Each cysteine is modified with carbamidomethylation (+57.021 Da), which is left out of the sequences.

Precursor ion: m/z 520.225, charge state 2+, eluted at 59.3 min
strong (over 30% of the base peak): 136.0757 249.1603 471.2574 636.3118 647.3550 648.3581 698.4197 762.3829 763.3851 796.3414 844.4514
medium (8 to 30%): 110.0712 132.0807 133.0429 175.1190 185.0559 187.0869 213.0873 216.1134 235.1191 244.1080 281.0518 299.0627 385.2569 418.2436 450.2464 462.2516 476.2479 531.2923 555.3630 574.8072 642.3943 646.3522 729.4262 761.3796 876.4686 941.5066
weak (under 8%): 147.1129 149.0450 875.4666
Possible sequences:
* GWCGEAGFR 99%
Calculated monoisotopic mass: 1038.4341 Da; Backbone bonds with an ion: 4 of 8; Protein: Probable methyltransferase/methylase (Rv0567, O53764); Position in protein: 313-321; Species: Mycobacterium tuberculosis; Precursor neutral mass: 1038.435 Da
Fragment annotation: y(7)+ (796.3414), y(6)+ (636.3118), y(1)+ (175.1190), a(2)+ (216.1134), y(4)+ (450.2464), b(2)+ (244.1080), immonium C(cam) (133.0429)
Probable co-eluting peptide: VPDSSGLPLR [z=2] - y(3)+ (385.2569), y(5)+ (555.3630), y(6)+ (642.3943), y(7)+ (729.4262), y(8)+ (844.4514), y(9)+ (941.5066)

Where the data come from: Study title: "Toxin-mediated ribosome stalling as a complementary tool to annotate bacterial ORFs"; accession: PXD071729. The biological source of the sample is Mycobacterium tuberculosis H37Rv. Digestion: trypsin. Spectrometer: Orbitrap Eclipse.